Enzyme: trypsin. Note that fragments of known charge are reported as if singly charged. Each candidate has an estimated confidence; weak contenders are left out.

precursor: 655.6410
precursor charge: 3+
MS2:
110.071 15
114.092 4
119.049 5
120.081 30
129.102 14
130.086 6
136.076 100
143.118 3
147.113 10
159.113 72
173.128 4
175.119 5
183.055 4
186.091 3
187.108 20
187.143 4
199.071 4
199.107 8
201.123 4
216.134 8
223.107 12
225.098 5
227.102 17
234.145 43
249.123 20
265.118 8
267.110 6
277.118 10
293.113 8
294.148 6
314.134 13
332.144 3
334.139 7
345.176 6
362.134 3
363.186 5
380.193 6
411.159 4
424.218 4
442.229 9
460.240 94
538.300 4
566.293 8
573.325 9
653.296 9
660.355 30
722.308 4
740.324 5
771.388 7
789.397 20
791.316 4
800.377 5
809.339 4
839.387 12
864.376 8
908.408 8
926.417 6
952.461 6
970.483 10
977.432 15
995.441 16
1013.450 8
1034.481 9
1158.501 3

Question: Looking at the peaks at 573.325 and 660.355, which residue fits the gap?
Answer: A residue mass of 87.032, that of serine (S), matches the observed gap of 87.030.

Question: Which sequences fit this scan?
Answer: SVLEHSGESSYESLPESK (99%)

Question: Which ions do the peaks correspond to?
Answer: immonium H 110.071; y1-H2O 129.102; y1-NH3 130.086; immonium Y 136.076; y1 147.113; a2 159.113; SL-CO internal 173.128; b2 187.108; PE-CO internal 199.107; SL internal 201.123; y2-H2O 216.134; HS internal 225.098; PE internal 227.102; y2 234.145; YE-CO internal 265.118; EH internal 267.110; YE internal 293.113; PES internal 314.134; y3-H2O 345.176; y3 363.186; LEH internal 380.193; EHSG internal 411.159; y4-H2O 442.229; y4 460.240; a5 538.300; b5 566.293; y5 573.325; y6 660.355; y7-H2O 771.388; y7 789.397; b8 839.387; b9-H2O 908.408; b9 926.417; y8 952.461; b10-H2O 995.441; b10 1013.450; b11-H2O 1158.501

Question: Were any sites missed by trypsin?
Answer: The peptide contains none.

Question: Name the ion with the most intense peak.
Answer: m/z 136.076 is assigned as immonium Y, that is, the immonium ion of tyrosine.

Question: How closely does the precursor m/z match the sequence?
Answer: The expected m/z is 655.6410, making the error 0.0 ppm.

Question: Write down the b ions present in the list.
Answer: b2, b5, b8, b9 and b10.